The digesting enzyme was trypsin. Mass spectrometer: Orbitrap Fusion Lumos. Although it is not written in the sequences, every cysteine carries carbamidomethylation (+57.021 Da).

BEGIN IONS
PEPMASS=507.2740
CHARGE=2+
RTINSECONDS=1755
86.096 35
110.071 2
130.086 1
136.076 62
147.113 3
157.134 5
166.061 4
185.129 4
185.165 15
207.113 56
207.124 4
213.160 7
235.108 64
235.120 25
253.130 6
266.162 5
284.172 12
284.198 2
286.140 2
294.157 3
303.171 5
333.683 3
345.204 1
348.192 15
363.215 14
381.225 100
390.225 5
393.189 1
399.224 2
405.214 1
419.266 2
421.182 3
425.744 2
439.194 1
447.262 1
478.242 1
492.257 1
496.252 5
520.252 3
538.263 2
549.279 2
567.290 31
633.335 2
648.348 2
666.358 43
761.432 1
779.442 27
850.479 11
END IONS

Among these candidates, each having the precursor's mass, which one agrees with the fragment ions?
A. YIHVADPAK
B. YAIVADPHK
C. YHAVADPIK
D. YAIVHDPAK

B

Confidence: confident
Peak assignments: imm(L/I) at 86.096; imm(H) at 110.071; y1-NH3 at 130.086; imm(Y) at 136.076; y1 at 147.113; internal AI-CO at 157.134; internal AI at 185.129; internal IV-CO at 185.165; a2 at 207.113; internal PH-CO at 207.124; internal IV at 213.160; b2 at 235.108; internal PH at 235.120; y2-H2O at 266.162; y2 at 284.172; internal AIV at 284.198; internal VAD at 286.140; y6^2+ at 333.683; b3 at 348.192; y3-H2O at 363.215; y3 at 381.225; y7^2+ at 390.225; internal IVAD at 399.224; a4 at 419.266; internal ADPH at 421.182; y8^2+ at 425.744; b4 at 447.262; y4-H2O at 478.242; y4 at 496.252; y5-H2O at 549.279; y5 at 567.290; y6-H2O at 648.348; y6 at 666.358; y7-H2O at 761.432; y7 at 779.442; y8 at 850.479